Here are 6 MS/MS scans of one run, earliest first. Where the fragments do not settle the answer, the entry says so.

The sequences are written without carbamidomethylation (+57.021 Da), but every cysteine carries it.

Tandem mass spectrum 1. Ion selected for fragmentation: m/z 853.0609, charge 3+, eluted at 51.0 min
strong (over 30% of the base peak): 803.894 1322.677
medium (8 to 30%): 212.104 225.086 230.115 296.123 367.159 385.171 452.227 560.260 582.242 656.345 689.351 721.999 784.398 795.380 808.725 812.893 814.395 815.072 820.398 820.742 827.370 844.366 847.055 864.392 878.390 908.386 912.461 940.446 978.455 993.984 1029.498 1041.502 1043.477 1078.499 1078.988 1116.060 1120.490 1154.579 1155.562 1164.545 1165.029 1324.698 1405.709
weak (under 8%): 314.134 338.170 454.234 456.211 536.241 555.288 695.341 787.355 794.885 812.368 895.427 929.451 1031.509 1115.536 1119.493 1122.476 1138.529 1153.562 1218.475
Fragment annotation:
- y5, 555.29
- y6 +T, 656.35
- y7 +Q, 784.40
- y8 +Q, 912.46
- y9 +E, 1041.50
- y10 +L, 1154.58
- y12 +PA, 1322.68
- y15++ +SHT[Phospho], 864.39
- y17++ +LD, 978.46
- y19++ +AE, 1078.50
- y21++ +TA, 1164.55
- b2 +QT, 230.12
- y8-NH3, 895.43
- y13-H3PO4, 1405.71
- y17-H3PO4++, 929.45
- y18-H3PO4++, 993.98
- y19-H3PO4++, 1029.50
- y21-H3PO4++, 1115.54
- b2-H2O, 212.10
- b3-NH3, 314.13
- b4-NH3, 385.17
- b5-NH3, 456.21
- b8-H2O, 812.37
- b11-NH3, 1218.48
- b16-H2O++, 878.39
- b19-H2O++, 1043.48
- parent-H3PO4+++, 820.40
- parent-H2O+++, 847.06
Potential peptides:
1. QTTAAELDSHT[Phospho]PALEQQTTSSEK[Label:2H(4)] (prob. 75%)
2. QTTAAELDS[Phospho]HTPALEQQTTSSEK[Label:2H(4)] (prob. 20%)
The fragments leave the site open.

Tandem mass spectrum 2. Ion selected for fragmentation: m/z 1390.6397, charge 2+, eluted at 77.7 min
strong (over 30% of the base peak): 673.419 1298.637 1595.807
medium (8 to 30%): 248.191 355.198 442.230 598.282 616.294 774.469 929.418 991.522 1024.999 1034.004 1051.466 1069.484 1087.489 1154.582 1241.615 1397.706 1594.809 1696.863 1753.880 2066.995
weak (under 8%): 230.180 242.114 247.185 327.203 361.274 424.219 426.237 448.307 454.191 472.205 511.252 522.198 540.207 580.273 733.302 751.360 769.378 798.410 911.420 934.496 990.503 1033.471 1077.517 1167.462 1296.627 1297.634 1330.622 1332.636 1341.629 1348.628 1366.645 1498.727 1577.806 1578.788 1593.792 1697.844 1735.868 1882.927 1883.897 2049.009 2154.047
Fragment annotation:
- y2 +PK[Label:2H(4)], 248.19
- y3 +L, 361.27
- y4 +S, 448.31
- y6 +PQ, 673.42
- y7 +T, 774.47
- y8 +C, 934.50
- y9 +G, 991.52
- y10 +Y, 1154.58
- y11 +S, 1241.62
- y12 +G, 1298.64
- y13 +V, 1397.71
- y15 +PT, 1595.81
- y15++, 798.41
- y16 +T, 1696.86
- y17 +G, 1753.88
- y18 +E, 1882.93
- y20 +PS, 2067.00
- y20++, 1034.00
- y21 +S, 2154.05
- y21++, 1077.52
- b5, 540.21
- y2-H2O, 230.18
- y15-H2O, 1577.81
- y15-NH3, 1578.79
- y17-H2O, 1735.87
- y20-H2O, 2049.01
- y20-H2O++, 1025.00
- b3-H3PO4, 242.11
- b4-H3PO4, 355.20
- b5-H3PO4, 442.23
- b5-H2O, 522.20
- b7-H3PO4, 616.29
- b10-H3PO4, 929.42
- b12-H3PO4, 1087.49
- b12-H2O, 1167.46
- internal PQSL, 426.24
- internal PSEGT, 472.21
Potential peptides:
1. TAS[Phospho]ISSSPSEGTPTVGSYGCTPQSLPK[Label:2H(4)] (prob. 70%)
2. TASIS[Phospho]SSPSEGTPTVGSYGCTPQSLPK[Label:2H(4)] (prob. 15%)
3. T[Phospho]ASISSSPSEGTPTVGSYGCTPQSLPK[Label:2H(4)] (prob. 10%)
The fragments leave the site open.

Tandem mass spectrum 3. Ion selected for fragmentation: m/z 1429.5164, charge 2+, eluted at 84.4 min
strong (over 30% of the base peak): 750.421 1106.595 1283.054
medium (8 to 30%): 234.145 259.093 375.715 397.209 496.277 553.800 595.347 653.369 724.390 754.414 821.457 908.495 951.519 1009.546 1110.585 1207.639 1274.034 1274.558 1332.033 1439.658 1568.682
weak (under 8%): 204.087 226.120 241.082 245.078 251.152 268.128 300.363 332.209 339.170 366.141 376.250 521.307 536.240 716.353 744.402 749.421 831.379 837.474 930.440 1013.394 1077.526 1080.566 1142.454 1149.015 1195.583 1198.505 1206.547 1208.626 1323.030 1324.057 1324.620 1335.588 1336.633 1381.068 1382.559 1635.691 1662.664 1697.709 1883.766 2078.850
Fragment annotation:
- y4, 536.24
- b2 +HI, 251.15
- b6, 716.35
- b7 +D, 831.38
- b8 +V, 930.44
- b9 +F, 1077.53
- b10 +E, 1206.55
- b11 +E, 1335.59
- b3-H2O, 332.21
Potential peptides:
1. HIVNHDDVFEES[Phospho]EELS[Phospho]S[Phospho]DEEMK (prob. 80%)
2. something else (prob. 20%)

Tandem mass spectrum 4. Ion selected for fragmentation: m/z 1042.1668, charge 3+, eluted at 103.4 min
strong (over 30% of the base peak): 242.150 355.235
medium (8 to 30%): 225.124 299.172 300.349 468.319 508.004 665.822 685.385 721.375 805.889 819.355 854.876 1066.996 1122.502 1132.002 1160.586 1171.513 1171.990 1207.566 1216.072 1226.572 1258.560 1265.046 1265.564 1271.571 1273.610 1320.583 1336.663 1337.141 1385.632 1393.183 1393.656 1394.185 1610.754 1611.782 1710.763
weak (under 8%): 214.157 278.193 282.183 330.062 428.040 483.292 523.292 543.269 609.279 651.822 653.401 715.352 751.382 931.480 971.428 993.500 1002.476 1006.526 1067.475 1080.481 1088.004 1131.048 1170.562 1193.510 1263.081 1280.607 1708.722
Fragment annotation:
- y6, 819.36
- y10, 1258.56
- y14++, 854.88
- y21++, 1265.05
- y23++ +LQ, 1385.63
- b2 +IQ, 242.15
- b3 +I, 355.24
- b4 +L, 468.32
- b6 +QG, 653.40
- y6-H3PO4, 721.38
- y10-H3PO4, 1160.59
- y14-H3PO4, 1610.75
- y14-H3PO4++, 805.89
- y17-H3PO4++, 1002.48
- y18-H3PO4++, 1067.00
- y21-H3PO4++, 1216.07
- y22-NH3++, 1320.58
- y24-H3PO4++, 1393.18
- b2-NH3, 225.12
- b22-NH3++, 1273.61
- a2, 214.16
- internal LQG, 299.17
- internal QILQ, 483.29
Potential peptides:
1. IQILQGLQETYEPSEHPDQVPCS[Phospho]LTR[Label:13C(6)] (prob. 70%)
2. IQILQGLQETYEPSEHPDQVPCSLT[Phospho]R[Label:13C(6)] (prob. 20%)
The fragments leave the site open.

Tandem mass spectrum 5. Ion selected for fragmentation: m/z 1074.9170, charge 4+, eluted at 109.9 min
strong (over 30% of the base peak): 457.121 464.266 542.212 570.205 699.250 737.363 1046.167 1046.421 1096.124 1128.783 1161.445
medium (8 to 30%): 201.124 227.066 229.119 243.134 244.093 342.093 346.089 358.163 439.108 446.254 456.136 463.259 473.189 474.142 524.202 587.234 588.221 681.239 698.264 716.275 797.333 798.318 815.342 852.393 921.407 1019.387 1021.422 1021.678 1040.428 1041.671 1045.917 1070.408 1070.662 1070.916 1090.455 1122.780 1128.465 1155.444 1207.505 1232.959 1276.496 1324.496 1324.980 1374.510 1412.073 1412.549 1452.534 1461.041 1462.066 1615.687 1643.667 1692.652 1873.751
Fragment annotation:
- y4, 464.27
- y7 +GSE, 737.36
- y8 +D, 852.39
- y9 +S[Phospho], 1019.39
- y29+++, 1161.45
- b2 +QD, 244.09
- b4 +DD, 474.14
- b5 +L, 587.23
- b6 +E, 716.28
- b7 +V, 815.34
- y4-H2O, 446.25
- y9-H3PO4, 921.41
- y12-H3PO4, 1207.51
- y13-H3PO4, 1374.51
- y29-H3PO4++, 1692.65
- b2-NH3, 227.07
- b3-NH3, 342.09
- b4-H2O, 456.14
- b4-NH3, 457.12
- b5-NH3, 570.21
- b6-H2O, 698.26
- b6-NH3, 699.25
- b7-H2O, 797.33
- b7-NH3, 798.32
- parent-H2O++++, 1070.41
- parent-NH3++++, 1070.66
- internal DL-CO, 201.12
- internal DL, 229.12
- internal LE, 243.13
- internal DDD, 346.09
- internal DLE, 358.16
- internal DDLE, 473.19
- parent-NH3++++ M+1, 1070.92
Potential peptides:
1. QDDDLEVPAYEDIFR[Label:13C(6)]DEEEDEEHS[Phospho]GNDS[Phospho]DGSEPSEK[Label:2H(4)] (prob. 65%)
2. QDDDLEVPAY[Phospho]EDIFR[Label:13C(6)]DEEEDEEHSGNDS[Phospho]DGSEPSEK[Label:2H(4)] (prob. 25%)
The fragments leave the site open.

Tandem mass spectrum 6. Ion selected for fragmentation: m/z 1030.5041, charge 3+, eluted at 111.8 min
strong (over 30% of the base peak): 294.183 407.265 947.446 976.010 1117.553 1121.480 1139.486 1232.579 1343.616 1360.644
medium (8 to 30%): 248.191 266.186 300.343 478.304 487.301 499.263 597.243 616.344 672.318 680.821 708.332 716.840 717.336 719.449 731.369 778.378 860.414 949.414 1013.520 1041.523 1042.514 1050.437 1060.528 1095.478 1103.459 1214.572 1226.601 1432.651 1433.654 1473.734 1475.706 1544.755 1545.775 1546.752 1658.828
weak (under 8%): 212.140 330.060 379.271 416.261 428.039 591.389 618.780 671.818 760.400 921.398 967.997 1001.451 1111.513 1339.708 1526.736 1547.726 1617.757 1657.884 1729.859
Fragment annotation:
- y3 +LQR, 416.26
- y4 +A, 487.30
- y5 +E, 616.34
- y6 +D, 731.37
- y7 +E, 860.41
- y8 +S, 947.45
- y9 +L, 1060.53
- y10 +G, 1117.55
- y11 +N[Deamidated], 1232.58
- y12 +Q, 1360.64
- y12++, 680.82
- y13 +L, 1473.73
- y14 +A, 1544.76
- y18++, 976.01
- b5, 597.24
- b10, 1139.49
- b11++ +P, 618.78
- b13 +PV, 1432.65
- b13++, 716.84
- b14 +I, 1545.78
- b16 +AL, 1729.86
- y9-H2O, 1042.51
- y11-H2O, 1214.57
- y12-NH3, 1343.62
- y12-H2O++, 671.82
- y12-NH3++, 672.32
- y14-H2O, 1526.74
- b5-H3PO4, 499.26
- b9-H2O, 1050.44
- b10-H3PO4, 1041.52
- b10-H2O, 1121.48
- b13-NH3++, 708.33
- internal PPV, 294.18
- internal PPVI, 407.27
- internal PPVIA, 478.30
- internal PPVIAL, 591.39
- b13++ M+1, 717.34
- b13 M+1, 1433.65
Potential peptides:
1. AT[Phospho]TRSPSWTAPPVIALQN[Deamidated]GLSEDEALQR (prob. 90%)

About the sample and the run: The analysed material came from Homo sapiens. Conditions of this sample: strain: Jurkat (CD22BBz CAR clone) co-incubated with NALM6; material: cells; time: 15 min co-incubation; extract: phosphopeptides (TiO2 and Fe-NTA enrichment); fraction: high pH fraction 6. The proteins underwent trypsin digestion. Mass spectrometer: Q Exactive HF-X. Fragmentation method: HCD.